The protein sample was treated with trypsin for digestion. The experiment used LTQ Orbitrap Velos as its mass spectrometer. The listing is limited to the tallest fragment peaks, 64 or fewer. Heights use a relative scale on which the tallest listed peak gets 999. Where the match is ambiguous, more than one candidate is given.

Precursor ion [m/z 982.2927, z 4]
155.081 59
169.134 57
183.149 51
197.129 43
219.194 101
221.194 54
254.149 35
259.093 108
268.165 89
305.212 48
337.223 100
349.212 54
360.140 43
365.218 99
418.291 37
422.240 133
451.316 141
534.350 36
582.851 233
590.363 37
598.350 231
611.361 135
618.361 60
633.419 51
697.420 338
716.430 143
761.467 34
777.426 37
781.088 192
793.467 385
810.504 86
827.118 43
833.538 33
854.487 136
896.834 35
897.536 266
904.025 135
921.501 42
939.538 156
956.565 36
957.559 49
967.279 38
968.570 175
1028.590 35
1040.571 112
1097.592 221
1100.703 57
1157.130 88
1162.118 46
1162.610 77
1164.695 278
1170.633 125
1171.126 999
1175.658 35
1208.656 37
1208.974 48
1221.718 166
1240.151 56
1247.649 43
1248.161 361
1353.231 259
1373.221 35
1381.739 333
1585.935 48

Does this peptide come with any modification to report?
Yes, it has an iTRAQ 8-plex tag on the N-terminus, an iTRAQ 8-plex tag on K10, oxidation on M28 and an iTRAQ 8-plex tag on K29.

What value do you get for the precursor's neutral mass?
Applying (m/z − 1.00728) × 4 yields 3925.142 Da.

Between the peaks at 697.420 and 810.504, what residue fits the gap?
Difference 113.084, in line with leucine or isoleucine (L/I) (residue mass 113.084).

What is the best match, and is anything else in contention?
[iTRAQ8plex]-LETEAQDALK[iTRAQ8plex]VASDNFPGPLGPVASLVM[Oxidation]K[iTRAQ8plex]
Confidence: very high, 99%
Alternative assignments: none in contention

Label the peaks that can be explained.
155.081 internal PG | 169.134 internal PV-CO | 197.129 internal PV | 254.149 internal GPV | 268.165 internal GPL | 305.212 cleaved tag | 349.212 y3^2 | 360.140 internal ETE | 365.218 internal PGPL | 418.291 b1 | 422.240 internal PGPLG | 451.316 y1 | 534.350 y2-CH4SO | 582.851 y8^2 | 598.350 y2 | 611.361 y9^2 | 633.419 y3-CH4SO | 697.420 y3 | 716.430 y11^2 | 761.467 y13-CH4SO^2 | 777.426 b4 | 793.467 y13^2 | 810.504 y4 | 833.538 y5-CH4SO | 854.487 b10^2 | 897.536 y5 | 904.025 b11^2 | 939.538 b12^2 | 968.570 y6 | 1040.571 b14^2 | 1097.592 b15^2 | 1100.703 y8-CH4SO | 1162.118 b16-H2O^2 | 1162.610 b16-H2O^2 M+1 | 1164.695 y8 | 1171.126 b16^2 | 1221.718 y9 | 1248.161 b18^2 | 1353.231 b20^2 | 1373.221 b21-NH3^2 | 1381.739 b21^2 | 1585.935 y13

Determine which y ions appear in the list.
y1, y2, y3, y4, y5, y6, y8, y9, y11 and y13.

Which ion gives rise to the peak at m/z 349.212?
What appears at m/z 349.212 is y3^2, namely the last 3 residues (VMK), charge 2+.

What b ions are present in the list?
b1, b4, b10, b11, b12, b14, b15, b16, b18, b20 and b21.

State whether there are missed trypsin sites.
1 skipped, after K10.